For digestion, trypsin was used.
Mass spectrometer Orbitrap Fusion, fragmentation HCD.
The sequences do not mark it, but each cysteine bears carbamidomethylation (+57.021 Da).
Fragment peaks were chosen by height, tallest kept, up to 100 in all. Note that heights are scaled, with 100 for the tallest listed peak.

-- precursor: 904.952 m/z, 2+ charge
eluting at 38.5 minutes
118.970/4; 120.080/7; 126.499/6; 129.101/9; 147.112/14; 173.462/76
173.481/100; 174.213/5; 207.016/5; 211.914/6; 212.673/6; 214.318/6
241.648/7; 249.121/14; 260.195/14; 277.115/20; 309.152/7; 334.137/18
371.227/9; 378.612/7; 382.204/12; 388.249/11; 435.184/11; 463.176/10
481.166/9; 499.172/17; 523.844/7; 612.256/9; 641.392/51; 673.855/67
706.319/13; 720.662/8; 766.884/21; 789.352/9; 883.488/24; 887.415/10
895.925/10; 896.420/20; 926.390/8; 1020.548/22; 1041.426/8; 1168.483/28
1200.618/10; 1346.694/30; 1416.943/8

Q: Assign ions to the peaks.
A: 673.855 -> y12^2, 641.392 -> y6, 1346.694 -> y12, 1168.483 -> b10, 883.488 -> y8, 1020.548 -> y9, 766.884 -> y14^2, 277.115 -> b2, 896.420 -> prec-17^2, 334.137 -> b3, 249.121 -> a2, 147.112 -> y1, 260.195 -> y2, 706.319 -> int(PTQHNQ), 382.204 -> int(QPGV), 388.249 -> y3, 435.184 -> a4, 463.176 -> b4, 895.925 -> prec-18^2, 129.101 -> y1-18, 371.227 -> y3-17, 926.390 -> b8, 120.080 -> F immonium

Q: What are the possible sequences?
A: FEGEPTQHNQPGVQLK [confident, 99%]

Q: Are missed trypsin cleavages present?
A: Missed cleavages: none.

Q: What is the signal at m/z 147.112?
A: The signal at m/z 147.112 is annotated y1: the last residue (K), charge 1+.

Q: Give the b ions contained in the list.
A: b2, b3, b4, b8 and b10.

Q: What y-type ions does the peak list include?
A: y1, y2, y3, y6, y8, y9, y12 and y14.